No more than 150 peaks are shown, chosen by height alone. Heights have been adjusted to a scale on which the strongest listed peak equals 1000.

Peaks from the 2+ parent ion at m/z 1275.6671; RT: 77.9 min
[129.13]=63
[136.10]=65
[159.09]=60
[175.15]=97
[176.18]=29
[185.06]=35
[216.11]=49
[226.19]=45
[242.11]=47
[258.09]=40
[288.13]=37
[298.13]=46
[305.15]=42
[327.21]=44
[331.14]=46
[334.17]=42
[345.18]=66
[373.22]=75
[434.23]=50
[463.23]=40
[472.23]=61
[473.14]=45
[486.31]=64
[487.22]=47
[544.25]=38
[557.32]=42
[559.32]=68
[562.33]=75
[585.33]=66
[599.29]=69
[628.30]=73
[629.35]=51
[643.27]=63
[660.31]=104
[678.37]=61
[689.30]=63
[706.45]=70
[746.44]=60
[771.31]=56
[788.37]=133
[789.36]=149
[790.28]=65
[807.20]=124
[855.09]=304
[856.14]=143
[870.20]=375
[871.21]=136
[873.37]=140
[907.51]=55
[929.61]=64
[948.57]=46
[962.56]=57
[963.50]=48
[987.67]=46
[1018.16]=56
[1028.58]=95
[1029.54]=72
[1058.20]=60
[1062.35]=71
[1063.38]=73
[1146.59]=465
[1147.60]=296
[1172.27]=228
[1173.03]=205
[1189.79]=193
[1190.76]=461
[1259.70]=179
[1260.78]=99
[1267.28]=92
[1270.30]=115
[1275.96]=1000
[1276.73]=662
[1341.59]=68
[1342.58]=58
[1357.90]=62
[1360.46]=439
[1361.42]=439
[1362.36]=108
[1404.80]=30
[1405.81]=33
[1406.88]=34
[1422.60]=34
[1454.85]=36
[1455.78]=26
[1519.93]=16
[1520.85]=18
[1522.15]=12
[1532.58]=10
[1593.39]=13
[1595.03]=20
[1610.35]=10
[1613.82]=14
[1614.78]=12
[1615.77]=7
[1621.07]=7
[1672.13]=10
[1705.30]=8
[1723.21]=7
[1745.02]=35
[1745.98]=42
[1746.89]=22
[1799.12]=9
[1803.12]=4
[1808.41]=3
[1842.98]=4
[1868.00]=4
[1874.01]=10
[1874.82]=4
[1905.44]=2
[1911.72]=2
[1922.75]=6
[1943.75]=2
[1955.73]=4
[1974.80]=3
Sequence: LGYAGNTEPQFIIPSCIAIKESAK (prob. 99%)
Molecular formula: C115H184N28O35S
Mass error: -0.1 ppm
Neutral mass: 2549.320 Da
Residues the ladder does not order: L1-G2, A4-T7, P9-Q10, F11-I12, P14-S15, C16-I17, A18-I19, S22-K24
Fragment matches: 129.13 y1-H2O, 136.10 immonium Y, 288.13 y3-NH3, 305.15 y3, 334.17 b3, 434.23 y4, 544.25 y5-H2O, 559.32 b6-NH3, 562.33 y5, 660.31 b7-NH3, 746.44 y7, 788.37 b8-H2O, 789.36 b8-NH3, 790.28 b8-NH3 isotope, 873.37 y16(2+), 962.56 y9, 1146.59 y11, 1147.60 y11 isotope, 1190.76 y22(2+), 1259.70 y12, 1260.78 y12 isotope, 1404.80 b13, 1405.81 b13 isotope, 1519.93 y14, 1520.85 y14 isotope, 1745.02 y16, 1745.98 y16 isotope, 1874.01 y17, 1874.82 y17 isotope

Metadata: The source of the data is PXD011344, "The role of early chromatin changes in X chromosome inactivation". Sample species: Mus musculus. Sample conditions: strain: TX1072 female embryonic stem cell line or derived clone; material: embryonic stem cell nuclear extract; extract: anti-FLAG immunoprecipitation, on-bead digest. Digestion was done with trypsin. Fragmentation by HCD; spectra measured on Orbitrap Fusion. Fragment masses are of low resolution, good to about 0.5 m/z.